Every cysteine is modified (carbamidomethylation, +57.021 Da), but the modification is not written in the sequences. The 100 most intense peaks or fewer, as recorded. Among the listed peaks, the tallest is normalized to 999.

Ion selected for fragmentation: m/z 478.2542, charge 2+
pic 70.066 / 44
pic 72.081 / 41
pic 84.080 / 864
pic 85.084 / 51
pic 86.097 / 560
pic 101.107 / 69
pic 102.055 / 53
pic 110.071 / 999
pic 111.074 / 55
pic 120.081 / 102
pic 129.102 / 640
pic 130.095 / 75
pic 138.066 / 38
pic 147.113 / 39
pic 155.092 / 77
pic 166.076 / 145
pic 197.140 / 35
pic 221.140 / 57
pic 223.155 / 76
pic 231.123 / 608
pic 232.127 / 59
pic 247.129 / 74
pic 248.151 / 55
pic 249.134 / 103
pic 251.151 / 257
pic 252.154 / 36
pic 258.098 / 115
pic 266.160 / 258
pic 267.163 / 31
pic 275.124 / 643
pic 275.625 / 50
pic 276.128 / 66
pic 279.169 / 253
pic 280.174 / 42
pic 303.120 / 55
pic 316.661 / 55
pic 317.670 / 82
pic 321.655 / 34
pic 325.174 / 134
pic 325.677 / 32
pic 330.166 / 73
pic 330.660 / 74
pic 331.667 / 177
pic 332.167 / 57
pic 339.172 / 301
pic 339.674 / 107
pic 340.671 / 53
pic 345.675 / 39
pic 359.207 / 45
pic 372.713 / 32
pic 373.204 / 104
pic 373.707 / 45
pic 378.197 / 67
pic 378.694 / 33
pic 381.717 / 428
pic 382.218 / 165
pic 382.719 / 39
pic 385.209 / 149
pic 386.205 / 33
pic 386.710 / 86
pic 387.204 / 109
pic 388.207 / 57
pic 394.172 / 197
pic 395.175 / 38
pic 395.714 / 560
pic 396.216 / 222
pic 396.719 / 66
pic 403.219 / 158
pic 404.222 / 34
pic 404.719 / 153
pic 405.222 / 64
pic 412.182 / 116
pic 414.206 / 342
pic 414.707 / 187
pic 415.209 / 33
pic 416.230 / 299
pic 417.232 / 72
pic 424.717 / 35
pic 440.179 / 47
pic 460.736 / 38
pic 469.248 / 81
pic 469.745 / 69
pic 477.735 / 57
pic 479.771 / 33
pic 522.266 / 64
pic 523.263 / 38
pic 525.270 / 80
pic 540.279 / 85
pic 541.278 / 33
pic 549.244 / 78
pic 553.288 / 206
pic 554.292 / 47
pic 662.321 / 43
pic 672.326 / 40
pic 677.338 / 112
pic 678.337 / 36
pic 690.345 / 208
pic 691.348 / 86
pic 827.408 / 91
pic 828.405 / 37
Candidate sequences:
1) KHHHHLF	0.99
Modifications: none; Calculated monoisotopic mass: 954.4937 Da; Precursor error: +0.2 ppm; Bonds covered: 6 of 6; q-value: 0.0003; Observed mass: 954.494 Da
Fragment assignments: imm K-NH3 = 84.080, imm K-NH3 13C = 85.084, imm L/I = 86.097, a1 = 101.107, imm H = 110.071, imm H 13C = 111.074, imm F = 120.081, internal HL-CO = 223.155, internal HH-CO = 247.129, b2-H2O = 248.151, b2-NH3 = 249.134, internal HL = 251.151, internal HL 13C = 252.154, b2 = 266.160, b2 13C = 267.163, internal HH = 275.124, internal HH 13C = 276.128, y2 = 279.169, y2 13C = 280.174, b5-H2O^2 = 330.166, b5-NH3^2 = 330.660, b5^2 = 339.172, b5^2 13C = 339.674, y5^2 = 345.675, b3-H2O = 385.209, b6-H2O^2 = 386.710, b6-NH3^2 = 387.204, internal HHL = 388.207, b6^2 = 395.714, b6^2 13C = 396.216, b6^2 13C2 = 396.719, b3 = 403.219, b3 13C = 404.222, internal HHH = 412.182, y6^2 = 414.206, y6^2 13C = 414.707, y6^2 13C2 = 415.209, y3 = 416.230, y3 13C = 417.232, precursor-H2O^2 = 469.248, b4-H2O = 522.266, internal HHHL = 525.270, b4 = 540.279, b4 13C = 541.278, internal HHHH = 549.244, y4 = 553.288, y4 13C = 554.292, b5 = 677.338, b5 13C = 678.337, y5 = 690.345, y5 13C = 691.348, y6 = 827.408, y6 13C = 828.405

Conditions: The sample was prepared from Musa AAB Group. Sample details: material: fruit pulp; extract: phenol extraction, ammonium acetate precipitation, tryptic digest. Proteins were subjected to digestion with trypsin. The mass spectrometer was Q Exactive.